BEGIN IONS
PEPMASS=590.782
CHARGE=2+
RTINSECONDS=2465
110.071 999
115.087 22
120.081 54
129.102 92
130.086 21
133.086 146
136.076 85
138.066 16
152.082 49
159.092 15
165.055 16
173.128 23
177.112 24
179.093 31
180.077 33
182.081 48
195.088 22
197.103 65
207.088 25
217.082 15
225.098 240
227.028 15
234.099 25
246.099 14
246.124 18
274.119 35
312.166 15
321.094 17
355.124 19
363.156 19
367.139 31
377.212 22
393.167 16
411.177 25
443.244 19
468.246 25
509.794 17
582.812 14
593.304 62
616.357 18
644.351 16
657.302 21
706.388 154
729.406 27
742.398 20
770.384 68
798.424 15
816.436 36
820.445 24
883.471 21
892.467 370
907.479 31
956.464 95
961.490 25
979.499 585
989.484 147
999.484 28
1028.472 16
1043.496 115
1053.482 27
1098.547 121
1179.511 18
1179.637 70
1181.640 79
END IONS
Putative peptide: HSWLTRAM[Oxidation]Y
Reliability: secure
Formula: C53H77N15O14S
Theoretical neutral mass: 1179.5495 Da
Share of listed intensity explained: 67%
Cleavages seen: 5 of 8
From protein: Proteasome subunit beta type-4 (PSMB4, P28070)
Location: 134-142
Taxon: Homo sapiens
Order taken from the database: T5-M8
Fragment annotation: 182.081 [y1+] | 657.302 [y5+] | 770.384 [y6+] | 956.464 [y7+] | 1043.496 [y8+] | 225.098 [b2+] | 411.177 [b3+] | 999.484 [b8+] | 593.304 [y5-CH4SO+] | 706.388 [y6-CH4SO+] | 892.467 [y7-CH4SO+] | 979.499 [y8-CH4SO+] | 207.088 [b2-H2O+] | 393.167 [b3-H2O+] | 197.103 [a2+] | 246.124 [int SW-CO] | 274.119 [int SW] | 110.071 [imm H] | 136.076 [imm Y] | 159.092 [imm W]

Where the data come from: Sample from Homo sapiens. Conditions of this sample: material: lung tumor tissue; clinical group: non-small cell lung carcinoma; extract: MHC class I immunoprecipitation (W6/32), eluted peptides. Enzyme field: none; sample not digested. The data come from orbitrap.